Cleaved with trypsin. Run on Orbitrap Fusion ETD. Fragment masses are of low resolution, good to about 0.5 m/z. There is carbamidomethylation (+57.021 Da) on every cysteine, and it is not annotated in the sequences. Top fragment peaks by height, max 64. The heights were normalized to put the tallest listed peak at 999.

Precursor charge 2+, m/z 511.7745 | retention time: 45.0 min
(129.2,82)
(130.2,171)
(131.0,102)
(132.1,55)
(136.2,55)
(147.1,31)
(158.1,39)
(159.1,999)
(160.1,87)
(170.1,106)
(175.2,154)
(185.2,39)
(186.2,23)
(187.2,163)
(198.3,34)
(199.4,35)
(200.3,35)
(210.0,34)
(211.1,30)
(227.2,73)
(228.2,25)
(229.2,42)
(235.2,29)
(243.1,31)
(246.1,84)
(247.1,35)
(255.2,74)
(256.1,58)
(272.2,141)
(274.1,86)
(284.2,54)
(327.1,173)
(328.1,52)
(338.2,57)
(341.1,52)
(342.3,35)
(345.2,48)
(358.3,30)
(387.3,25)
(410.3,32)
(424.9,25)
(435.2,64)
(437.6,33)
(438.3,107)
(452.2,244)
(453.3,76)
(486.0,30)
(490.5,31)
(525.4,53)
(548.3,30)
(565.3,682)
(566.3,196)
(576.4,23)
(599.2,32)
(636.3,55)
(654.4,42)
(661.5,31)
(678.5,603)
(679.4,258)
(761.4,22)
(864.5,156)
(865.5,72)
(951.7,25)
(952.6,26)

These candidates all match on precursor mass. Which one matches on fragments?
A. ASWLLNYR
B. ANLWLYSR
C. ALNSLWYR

It is A, ASWLLNYR.

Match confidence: 99%
Identified fragments:
immonium Y 136.2
y1-NH3 158.1
y1 175.2
b3-H2O 327.1
y2 338.2
b3 345.2
y3-NH3 435.2
y3 452.2
y3 isotope 453.3
y4-NH3 548.3
y4 565.3
y4 isotope 566.3
y5-NH3 661.5
y5 678.5
y5 isotope 679.4
y6 864.5
y6 isotope 865.5